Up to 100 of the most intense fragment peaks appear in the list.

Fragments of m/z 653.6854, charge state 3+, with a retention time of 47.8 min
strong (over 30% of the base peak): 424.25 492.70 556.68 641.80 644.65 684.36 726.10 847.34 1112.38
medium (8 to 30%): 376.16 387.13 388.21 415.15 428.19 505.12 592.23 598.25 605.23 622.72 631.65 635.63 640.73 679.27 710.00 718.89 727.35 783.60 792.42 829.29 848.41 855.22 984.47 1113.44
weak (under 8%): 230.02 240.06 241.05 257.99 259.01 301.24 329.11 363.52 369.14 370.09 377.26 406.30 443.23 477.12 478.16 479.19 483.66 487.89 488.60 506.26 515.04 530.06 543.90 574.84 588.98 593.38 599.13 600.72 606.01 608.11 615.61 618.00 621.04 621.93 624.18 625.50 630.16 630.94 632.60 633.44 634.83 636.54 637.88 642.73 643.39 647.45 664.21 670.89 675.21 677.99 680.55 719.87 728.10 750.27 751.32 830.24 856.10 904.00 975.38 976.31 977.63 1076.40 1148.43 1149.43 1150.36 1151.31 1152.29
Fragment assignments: [(424.25, "y6++"), (847.34, "y6"), (1112.38, "b8"), (492.70, "b7++"), (684.36, "b11++"), (556.68, "b8++"), (376.16, "y1"), (640.73, "b10++"), (505.12, "y2"), (848.41, "y6 iso1"), (592.23, "y3"), (679.27, "y4"), (1113.44, "b8 iso1"), (428.19, "b6++"), (718.89, "b12-H2O++"), (598.25, "b4"), (855.22, "b6"), (984.47, "b7"), (605.23, "b9++"), (631.65, "b10-H2O++"), (792.42, "b13++"), (829.29, "y6-H2O"), (856.10, "b6 iso1"), (975.38, "y7"), (830.24, "y6-H2O iso1"), (506.26, "y2 iso1"), (377.26, "y1 iso1"), (593.38, "y3 iso1"), (750.27, "y5"), (976.31, "y7 iso1"), (599.13, "b4 iso1")]
Candidates:
  [TMT6plex]-SAPIQEEQPASSEK[TMT6plex], 99%
Chemical formula: C78[13C]8H141N19[15N]2O30 | Intensity explained: 58% | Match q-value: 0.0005 | Organism: Mus musculus | Measured neutral mass: 1958.034 Da | Order not fixed by the main ion series: S1-I4, Q5-E6

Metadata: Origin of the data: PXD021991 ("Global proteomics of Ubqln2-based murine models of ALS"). Species in the dataset: Homo sapiens and Mus musculus. Sample details: material: hippocampus; tmt channels: Ubqln2 knockout and wild type littermates mixed; method: TMT10-plex SPS-MS3, Orbitrap Fusion; fraction: 7. Proteolysis: trypsin. MS2 fragmentation method: CID. Fragment m/z values are accurate only to about 0.5.